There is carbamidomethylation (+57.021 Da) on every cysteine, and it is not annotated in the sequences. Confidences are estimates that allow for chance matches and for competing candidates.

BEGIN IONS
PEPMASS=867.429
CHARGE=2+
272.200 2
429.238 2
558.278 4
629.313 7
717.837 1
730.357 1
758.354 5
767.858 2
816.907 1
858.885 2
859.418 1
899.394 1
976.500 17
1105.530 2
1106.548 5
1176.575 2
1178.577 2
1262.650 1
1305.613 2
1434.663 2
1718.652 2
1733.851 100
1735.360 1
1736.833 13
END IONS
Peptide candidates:
* K[+72.0211]VEEAEPEEFVVEK | possible
Measured neutral mass: 1732.843 Da
Peak annotations: 976.50: y8, 1105.53: y9, 1176.58: y10, 1305.61: y11, 1434.66: y12, 717.84: y12++, 429.24: b3, 558.28: b4, 629.31: b5, 758.35: b6, 272.20: a2, 730.36: a6, 1733.85: parent

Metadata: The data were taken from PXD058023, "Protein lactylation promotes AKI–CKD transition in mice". Sample species: Mus musculus. The sample: material: kidney. Digested with trypsin. Note that the instrument was timsTOF Pro. Where isotope peaks gave a fragment's charge, it was converted to its singly charged m/z.